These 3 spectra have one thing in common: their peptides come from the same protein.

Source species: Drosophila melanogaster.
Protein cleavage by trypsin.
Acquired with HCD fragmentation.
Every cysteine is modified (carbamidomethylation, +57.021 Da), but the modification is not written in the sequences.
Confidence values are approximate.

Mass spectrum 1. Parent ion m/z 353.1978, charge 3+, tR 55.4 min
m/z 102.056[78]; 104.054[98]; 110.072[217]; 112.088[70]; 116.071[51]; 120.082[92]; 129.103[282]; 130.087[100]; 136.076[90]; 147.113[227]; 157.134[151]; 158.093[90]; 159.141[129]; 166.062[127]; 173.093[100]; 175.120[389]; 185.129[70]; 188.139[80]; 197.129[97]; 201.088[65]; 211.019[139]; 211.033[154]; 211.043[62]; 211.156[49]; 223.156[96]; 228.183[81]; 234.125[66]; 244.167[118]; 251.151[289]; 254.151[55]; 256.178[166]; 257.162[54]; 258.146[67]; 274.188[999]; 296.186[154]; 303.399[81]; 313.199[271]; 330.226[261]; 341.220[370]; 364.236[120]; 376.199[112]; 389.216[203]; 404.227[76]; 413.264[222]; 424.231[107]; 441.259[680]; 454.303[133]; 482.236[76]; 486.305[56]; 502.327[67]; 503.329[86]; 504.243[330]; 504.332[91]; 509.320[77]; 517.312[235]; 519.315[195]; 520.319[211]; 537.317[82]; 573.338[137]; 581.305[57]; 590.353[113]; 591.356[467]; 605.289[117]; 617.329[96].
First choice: RVGQLDDVR
Match confidence: 99%
Assigned peaks:
- immonium R-NH3, 112.088
- y1-NH3, 158.093
- y1, 175.120
- a2, 228.183
- b2, 256.178
- y2-NH3, 257.162
- y2, 274.188
- b3, 313.199
- y3, 389.216
- a4, 413.264
- b4-NH3, 424.231
- b4, 441.259
- y4, 504.243
- b5-NH3, 537.317
- y5, 617.329

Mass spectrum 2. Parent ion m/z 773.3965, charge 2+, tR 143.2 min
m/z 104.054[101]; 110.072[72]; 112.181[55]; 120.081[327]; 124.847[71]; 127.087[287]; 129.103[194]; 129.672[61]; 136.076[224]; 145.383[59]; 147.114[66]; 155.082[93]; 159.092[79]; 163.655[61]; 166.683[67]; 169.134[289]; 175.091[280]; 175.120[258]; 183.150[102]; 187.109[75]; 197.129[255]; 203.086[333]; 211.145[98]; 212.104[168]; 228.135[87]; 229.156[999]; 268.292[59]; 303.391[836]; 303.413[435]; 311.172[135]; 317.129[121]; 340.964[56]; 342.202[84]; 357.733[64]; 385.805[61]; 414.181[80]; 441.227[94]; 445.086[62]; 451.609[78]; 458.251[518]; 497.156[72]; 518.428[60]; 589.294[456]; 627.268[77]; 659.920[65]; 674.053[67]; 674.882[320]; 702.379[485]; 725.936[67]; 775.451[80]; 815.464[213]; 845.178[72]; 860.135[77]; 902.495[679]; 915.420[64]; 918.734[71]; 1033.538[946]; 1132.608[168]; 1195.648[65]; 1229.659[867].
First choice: AMNPVMSILMPWR
Match confidence: 99%
Assigned peaks:
- immonium M, 104.054
- immonium W, 159.092
- int PV-CO, 169.134
- a2, 175.091
- y1, 175.120
- int PV, 197.129
- b2, 203.086
- int NP, 212.104
- int NPV, 311.172
- b3, 317.129
- b4, 414.181
- y3-NH3, 441.227
- y3, 458.251
- y4, 589.294
- b6-NH3, 627.268
- y5, 702.379
- y6, 815.464
- y7, 902.495
- y8, 1033.538
- y9, 1132.608
- y10, 1229.659

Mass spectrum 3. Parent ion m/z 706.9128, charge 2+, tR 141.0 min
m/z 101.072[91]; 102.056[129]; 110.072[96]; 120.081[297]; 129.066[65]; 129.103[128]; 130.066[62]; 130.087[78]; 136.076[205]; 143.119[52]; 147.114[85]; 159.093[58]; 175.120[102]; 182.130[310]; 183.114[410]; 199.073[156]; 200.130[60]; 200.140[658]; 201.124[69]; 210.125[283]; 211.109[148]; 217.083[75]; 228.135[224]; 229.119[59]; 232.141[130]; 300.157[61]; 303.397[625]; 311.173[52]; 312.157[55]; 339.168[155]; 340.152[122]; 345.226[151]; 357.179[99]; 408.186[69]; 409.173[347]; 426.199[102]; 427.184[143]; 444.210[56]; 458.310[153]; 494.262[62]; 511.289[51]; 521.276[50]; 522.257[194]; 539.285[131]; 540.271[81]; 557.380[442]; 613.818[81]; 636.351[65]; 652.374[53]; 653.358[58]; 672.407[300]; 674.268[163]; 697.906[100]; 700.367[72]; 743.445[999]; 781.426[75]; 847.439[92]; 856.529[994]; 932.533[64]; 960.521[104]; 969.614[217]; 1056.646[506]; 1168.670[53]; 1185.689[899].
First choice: QVESLIADVLLGR
Match confidence: 99%
Assigned peaks:
- a1, 101.072
- immonium E, 102.056
- y1, 175.120
- int SL-H2O, 183.114
- int ES-H2O, 199.073
- a2, 200.140
- int SL, 201.124
- b2-H2O, 210.125
- b2-NH3, 211.109
- int ES, 217.083
- b2, 228.135
- int VE, 229.119
- y2, 232.141
- int IAD, 300.157
- b3-H2O, 339.168
- b3-NH3, 340.152
- y3, 345.226
- b3, 357.179
- b4-H2O, 426.199
- b4-NH3, 427.184
- b4, 444.210
- y4, 458.310
- b5-H2O, 539.285
- b5-NH3, 540.271
- y5, 557.380
- b6-H2O, 652.374
- b6-NH3, 653.358
- y6, 672.407
- parent-H2O(2+), 697.906
- y7, 743.445
- y8, 856.529
- y9, 969.614
- y10, 1056.646
- y11-NH3, 1168.670
- y11, 1185.689

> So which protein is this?
Fat-body protein 1 (Fbp1, Q04691).

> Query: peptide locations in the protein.
AMNPVMSILMPWR (206-218), RVGQLDDVR (447-455), QVESLIADVLLGR (711-723).

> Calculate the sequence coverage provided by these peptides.
The protein has 1029 residues and they cover 35 of them (3%).